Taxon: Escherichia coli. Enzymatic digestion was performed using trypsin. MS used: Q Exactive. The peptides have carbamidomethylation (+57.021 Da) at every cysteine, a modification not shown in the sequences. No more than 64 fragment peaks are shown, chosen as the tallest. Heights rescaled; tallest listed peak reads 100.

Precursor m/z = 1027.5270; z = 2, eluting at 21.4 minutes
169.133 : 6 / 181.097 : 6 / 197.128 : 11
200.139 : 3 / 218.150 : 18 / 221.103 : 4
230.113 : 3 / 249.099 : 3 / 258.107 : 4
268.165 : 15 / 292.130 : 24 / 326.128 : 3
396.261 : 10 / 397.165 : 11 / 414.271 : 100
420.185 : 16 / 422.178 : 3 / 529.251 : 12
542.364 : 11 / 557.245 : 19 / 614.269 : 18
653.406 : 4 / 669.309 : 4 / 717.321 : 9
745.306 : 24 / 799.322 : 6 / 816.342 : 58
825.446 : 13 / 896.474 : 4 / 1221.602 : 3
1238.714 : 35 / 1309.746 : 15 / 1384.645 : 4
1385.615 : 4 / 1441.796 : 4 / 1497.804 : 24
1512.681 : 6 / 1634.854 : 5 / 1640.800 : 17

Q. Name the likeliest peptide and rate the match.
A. YQQHGMAPLTQEQKPVAK
Probability: 99%
Close rivals: n/a

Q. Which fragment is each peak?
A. 414.271 (y4); 816.342 (b7); 1238.714 (y11); 292.130 (b2); 1497.804 (y14); 745.306 (b6); 557.245 (b4); 614.269 (b5); 218.150 (y2); 1640.800 (b14); 420.185 (b3); 268.165 (internal PVA); 1309.746 (y12); 529.251 (a4); 397.165 (internal HGMA); 197.128 (internal PV); 542.364 (y5); 396.261 (y4-18); 1512.681 (b13); 169.133 (internal PV-28); 799.322 (b7-17); 1634.854 (y15); 1384.645 (b12); 653.406 (y6-17); 258.107 (internal QE); 230.113 (internal TQ); 326.128 (internal HGM); 200.139 (y2-18)